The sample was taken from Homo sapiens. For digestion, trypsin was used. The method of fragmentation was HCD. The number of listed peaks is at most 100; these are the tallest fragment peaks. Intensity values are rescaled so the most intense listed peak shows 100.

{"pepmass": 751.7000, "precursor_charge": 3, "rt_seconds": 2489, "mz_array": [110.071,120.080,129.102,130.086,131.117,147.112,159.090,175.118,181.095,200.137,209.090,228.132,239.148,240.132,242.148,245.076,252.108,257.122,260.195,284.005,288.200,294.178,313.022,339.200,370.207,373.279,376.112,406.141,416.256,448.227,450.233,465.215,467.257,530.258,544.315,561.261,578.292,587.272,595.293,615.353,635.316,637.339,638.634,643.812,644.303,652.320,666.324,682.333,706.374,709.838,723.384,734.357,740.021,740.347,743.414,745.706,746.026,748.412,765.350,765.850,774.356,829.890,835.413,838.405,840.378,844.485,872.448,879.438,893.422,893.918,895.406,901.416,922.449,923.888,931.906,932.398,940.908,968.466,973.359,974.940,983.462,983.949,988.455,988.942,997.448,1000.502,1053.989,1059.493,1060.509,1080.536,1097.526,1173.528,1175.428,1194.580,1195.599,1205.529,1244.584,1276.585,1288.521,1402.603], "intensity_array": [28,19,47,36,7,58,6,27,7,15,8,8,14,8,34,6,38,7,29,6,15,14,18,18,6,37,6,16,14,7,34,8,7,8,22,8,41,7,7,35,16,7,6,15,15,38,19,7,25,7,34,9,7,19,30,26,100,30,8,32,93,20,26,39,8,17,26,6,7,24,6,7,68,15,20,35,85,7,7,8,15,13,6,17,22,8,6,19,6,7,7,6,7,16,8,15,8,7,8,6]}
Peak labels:
y1: 147.112
y2: 260.195
y3: 373.279
y7: 835.413
y8: 922.449
y9: 1059.493
y9²⁺: 530.258
y10²⁺: 587.272
y11²⁺: 644.303
y14²⁺: 838.405
y17³⁺: 682.333
b2: 209.090
b4: 450.233
b5: 578.292
b6: 706.374
b9: 1080.536
b10: 1194.580
b11²⁺: 666.324
b12²⁺: 709.838
b13²⁺: 774.356
b16²⁺: 940.908
b17²⁺: 997.448
b18²⁺: 1053.989
y1-H2O: 129.102
y1-NH3: 130.086
y14-NH3²⁺: 829.890
y15-H2O²⁺: 893.422
y15-NH3²⁺: 893.918
b5-NH3: 561.261
b13-H2O²⁺: 765.350
b13-NH3²⁺: 765.850
b16-H2O²⁺: 931.906
b16-NH3²⁺: 932.398
b17-H2O²⁺: 988.455
b17-NH3²⁺: 988.942
a2: 181.095
a3: 294.178
parent-H2O³⁺: 745.706
parent-NH3³⁺: 746.026
internal LQ: 242.148
internal NH: 252.108
internal QQ: 257.122
internal PLQ: 339.200
internal LQQ: 370.207
internal PLQQ: 467.257
immonium H: 110.071
Potential peptides:
1) (pyro)-QPLQQKPYNNHSEMSDLLK - 99%
Calculated monoisotopic mass: 2252.0896 Da
Precursor mass error: -5.1 ppm
Bonds covered: 13 of 18
Organism: Homo sapiens
Stretches of unproven order: Q1-P2, L3-Q4, P7-Y8, M14-D16